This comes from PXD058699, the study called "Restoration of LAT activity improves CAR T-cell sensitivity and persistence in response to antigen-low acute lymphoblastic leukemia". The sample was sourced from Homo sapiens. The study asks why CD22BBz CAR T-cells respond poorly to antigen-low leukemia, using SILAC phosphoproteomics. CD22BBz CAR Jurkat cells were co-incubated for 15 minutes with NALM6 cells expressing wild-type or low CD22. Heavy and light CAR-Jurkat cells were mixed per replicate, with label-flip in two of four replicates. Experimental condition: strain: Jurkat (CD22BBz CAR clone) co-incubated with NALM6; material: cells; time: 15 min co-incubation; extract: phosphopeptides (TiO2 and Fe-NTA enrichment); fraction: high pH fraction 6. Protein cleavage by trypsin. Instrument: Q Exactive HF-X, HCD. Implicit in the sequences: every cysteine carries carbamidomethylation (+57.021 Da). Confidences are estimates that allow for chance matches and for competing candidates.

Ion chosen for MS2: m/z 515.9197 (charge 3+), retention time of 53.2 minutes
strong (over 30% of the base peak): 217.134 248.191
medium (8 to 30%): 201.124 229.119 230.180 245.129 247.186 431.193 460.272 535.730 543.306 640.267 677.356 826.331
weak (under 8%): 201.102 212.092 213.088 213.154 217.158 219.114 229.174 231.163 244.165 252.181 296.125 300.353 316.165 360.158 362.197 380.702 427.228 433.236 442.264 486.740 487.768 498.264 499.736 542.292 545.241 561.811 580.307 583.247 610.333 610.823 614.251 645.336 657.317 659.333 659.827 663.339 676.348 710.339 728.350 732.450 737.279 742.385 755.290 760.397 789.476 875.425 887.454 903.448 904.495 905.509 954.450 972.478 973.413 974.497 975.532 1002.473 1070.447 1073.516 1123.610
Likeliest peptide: LDPFADGGK(+4)T(ph)PDPK(+4) [almost certain, 99%]
Chemical formula: C65H93[2H]8N16O25P
Calculated monoisotopic mass: 1544.7364 Da
Error: +0.6 ppm
Intensity explained: 62%
Source protein: Splicing factor 3B subunit 1 (SF3B1, O75533)
Taxon: Homo sapiens
Measured neutral mass: 1544.737 Da
Peak annotations: a2 at 201.12 | DP internal at 213.09 | PF-CO internal at 217.13 | FA internal at 219.11 | b2 at 229.12 | y2-H2O at 230.18 | y2-NH3 at 231.16 | PF internal at 245.13 | y2 at 248.19 | PFA internal at 316.17 | DPF internal at 360.16 | DGGK(+4) internal at 362.20 | DPFA internal at 431.19 | y4-H2O at 442.26 | y4 at 460.27 | y5-H3PO4 at 543.31 | PFADGG internal at 545.24 | y11-H3PO4²⁺ at 561.81 | y12-H3PO4²⁺ at 610.33 | y7-H3PO4 at 732.45 | y8-H3PO4 at 789.48 | y8 at 887.45 | y9-H3PO4 at 904.50 | y10-H3PO4 at 975.53 | y9 at 1002.47 | y10 at 1073.52